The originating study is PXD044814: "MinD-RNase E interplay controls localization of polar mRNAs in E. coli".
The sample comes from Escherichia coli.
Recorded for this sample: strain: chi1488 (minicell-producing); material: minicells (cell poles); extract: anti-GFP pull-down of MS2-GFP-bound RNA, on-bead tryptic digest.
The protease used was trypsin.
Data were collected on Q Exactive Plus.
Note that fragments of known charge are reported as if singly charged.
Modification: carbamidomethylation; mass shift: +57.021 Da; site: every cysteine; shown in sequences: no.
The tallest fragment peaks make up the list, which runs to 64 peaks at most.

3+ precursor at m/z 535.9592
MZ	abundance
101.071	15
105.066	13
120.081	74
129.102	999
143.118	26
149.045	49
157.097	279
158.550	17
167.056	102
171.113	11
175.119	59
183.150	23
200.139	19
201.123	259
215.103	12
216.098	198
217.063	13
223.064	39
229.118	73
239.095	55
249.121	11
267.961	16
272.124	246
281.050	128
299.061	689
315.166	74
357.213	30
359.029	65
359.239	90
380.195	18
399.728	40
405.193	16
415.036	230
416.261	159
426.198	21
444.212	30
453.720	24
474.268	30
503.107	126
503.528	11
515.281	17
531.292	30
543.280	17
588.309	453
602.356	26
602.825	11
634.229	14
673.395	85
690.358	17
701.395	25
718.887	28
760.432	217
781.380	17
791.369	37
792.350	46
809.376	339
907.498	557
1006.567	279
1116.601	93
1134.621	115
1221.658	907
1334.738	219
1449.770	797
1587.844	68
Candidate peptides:
- GVDISQVFSAKDIAR: 0.99
Precursor mass error: +2.2 ppm
Bond coverage: 12 of 14
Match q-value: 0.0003
From protein: Glycine betaine/proline betaine transport system ATP-binding protein ProV (proV, P14175)
Fragment matches: 101.071 [imm. Q], 120.081 [imm. F], 129.102 [a2], 157.097 [b2], 175.119 [y1], 200.139 [internal AK], 201.123 [internal IS], 215.103 [internal VD], 216.098 [internal SQ], 229.118 [internal DI], 272.124 [b3], 315.166 [internal SQV], 357.213 [internal KDI], 359.239 [y3], 474.268 [y4], 602.356 [y5], 602.825 [y11-NH3++], 673.395 [y6], 760.432 [y7], 907.498 [y8], 1006.567 [y9], 1134.621 [y10], 1221.658 [y11], 1334.738 [y12], 1449.770 [y13]